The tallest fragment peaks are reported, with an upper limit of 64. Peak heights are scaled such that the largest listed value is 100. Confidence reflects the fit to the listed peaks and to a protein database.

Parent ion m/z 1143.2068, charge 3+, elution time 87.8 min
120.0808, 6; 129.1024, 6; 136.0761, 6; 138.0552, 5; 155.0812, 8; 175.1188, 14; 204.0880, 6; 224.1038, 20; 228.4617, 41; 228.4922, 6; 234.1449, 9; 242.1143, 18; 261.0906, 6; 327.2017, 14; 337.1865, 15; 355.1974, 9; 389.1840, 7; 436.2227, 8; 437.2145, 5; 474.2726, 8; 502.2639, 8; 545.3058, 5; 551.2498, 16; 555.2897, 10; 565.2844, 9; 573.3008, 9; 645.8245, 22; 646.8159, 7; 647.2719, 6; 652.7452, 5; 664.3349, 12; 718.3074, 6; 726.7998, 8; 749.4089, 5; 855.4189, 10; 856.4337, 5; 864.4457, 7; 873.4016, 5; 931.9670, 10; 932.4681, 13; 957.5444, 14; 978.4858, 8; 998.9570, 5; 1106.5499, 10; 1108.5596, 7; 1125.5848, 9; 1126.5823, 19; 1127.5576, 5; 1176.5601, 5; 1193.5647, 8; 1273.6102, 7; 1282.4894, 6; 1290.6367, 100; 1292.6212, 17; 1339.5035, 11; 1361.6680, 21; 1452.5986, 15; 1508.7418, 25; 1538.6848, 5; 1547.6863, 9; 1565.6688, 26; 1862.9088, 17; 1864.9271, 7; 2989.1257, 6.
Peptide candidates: {"MEEKEAGCSSETGLLPGSIFAPSGANSLLDMASK": "99%"}
Calculated mass: 3426.5993 Da
Explained intensity: 63%
Bonds covered: 18 of 33
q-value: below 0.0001
From protein: Pre-mRNA-splicing factor CWC25 homolog (CWC25, Q9NXE8)
Organism: Homo sapiens
Measured neutral mass: 3426.599 Da
Order not shown by the fragments: M1-E2, E3-E5, G7-T12, P16-I19, G24-A25, S27-L28, M31-A32, S33-K34
Labelled peaks: y2 (234.1449), y4 (436.2227), y5 (551.2498), y6 (664.3349), y8 (864.4457), y9 (978.4858), y11 (1106.5499), y12 (1193.5647), y13 (1290.6367), y13^2 (645.8245), y14 (1361.6680), y15 (1508.7418), y19 (1862.9088), y19^2 (931.9670), b2 (261.0906), b5 (647.2719), b6 (718.3074), b12 (1282.4894), b13 (1339.5035), b14 (1452.5986), b14^2 (726.7998), b15 (1565.6688), y1-H2O (129.1024), y12-NH3 (1176.5601), y13-NH3 (1273.6102), b15-H2O (1547.6863), internal PG (155.0812), internal PGS-H2O (224.1038), internal PGS (242.1143), internal LPGS (355.1974), internal PGSIF (502.2639), internal PGSIFA (573.3008), immonium F (120.0808), y19^2 iso1 (932.4681)

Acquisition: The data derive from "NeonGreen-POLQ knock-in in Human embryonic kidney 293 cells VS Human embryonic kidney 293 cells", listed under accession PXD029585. The biological material was derived from Homo sapiens. Sample conditions: strain: HEK-293T; material: nuclear extract; extract: mNeonGreen-Trap immunoprecipitation. The digesting enzyme was trypsin. Recorded with HCD fragmentation (instrument: Orbitrap Exploris 480).